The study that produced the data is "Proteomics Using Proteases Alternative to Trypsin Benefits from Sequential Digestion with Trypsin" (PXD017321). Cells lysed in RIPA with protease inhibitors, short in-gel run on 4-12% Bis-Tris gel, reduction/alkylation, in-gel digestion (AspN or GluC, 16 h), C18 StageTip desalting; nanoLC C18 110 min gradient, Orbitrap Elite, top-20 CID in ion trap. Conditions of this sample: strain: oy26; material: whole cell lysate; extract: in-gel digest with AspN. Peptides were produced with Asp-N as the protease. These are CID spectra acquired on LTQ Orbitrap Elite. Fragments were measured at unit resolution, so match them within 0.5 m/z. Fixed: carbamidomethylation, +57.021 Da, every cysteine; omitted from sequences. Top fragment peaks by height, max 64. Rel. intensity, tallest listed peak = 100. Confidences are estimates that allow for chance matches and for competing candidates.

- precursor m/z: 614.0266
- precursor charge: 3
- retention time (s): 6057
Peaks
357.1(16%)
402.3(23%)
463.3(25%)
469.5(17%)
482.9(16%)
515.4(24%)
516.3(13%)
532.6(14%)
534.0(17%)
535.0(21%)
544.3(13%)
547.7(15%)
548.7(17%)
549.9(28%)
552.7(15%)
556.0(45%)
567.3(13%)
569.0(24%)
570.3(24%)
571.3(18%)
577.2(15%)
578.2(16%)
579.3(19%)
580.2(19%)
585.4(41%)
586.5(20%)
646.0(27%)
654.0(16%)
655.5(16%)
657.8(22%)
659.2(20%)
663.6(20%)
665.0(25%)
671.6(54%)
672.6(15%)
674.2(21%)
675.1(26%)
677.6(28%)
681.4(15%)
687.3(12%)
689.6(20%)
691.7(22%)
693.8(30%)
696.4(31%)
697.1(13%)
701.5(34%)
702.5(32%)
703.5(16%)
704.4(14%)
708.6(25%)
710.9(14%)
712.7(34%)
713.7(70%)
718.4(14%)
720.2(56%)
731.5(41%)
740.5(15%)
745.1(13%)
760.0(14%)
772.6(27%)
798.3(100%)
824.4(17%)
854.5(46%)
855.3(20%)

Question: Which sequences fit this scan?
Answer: DLKGGVAGGSILTGVLRLN
Match confidence: 99%

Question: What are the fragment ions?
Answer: y3 (402.3), y4 (515.4), b13^2 (585.4), b15^2 (663.6), y6 (671.6), y6 iso1 (672.6), b8-NH3 (681.4), b16^2 (720.2), y7 (772.6), b17^2 (798.3), b18^2 (854.5)

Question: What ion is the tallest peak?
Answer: Identity of m/z 798.3: b17^2 - the first 17 residues (DLKGGVAGGSILTGVLR), charge 2+.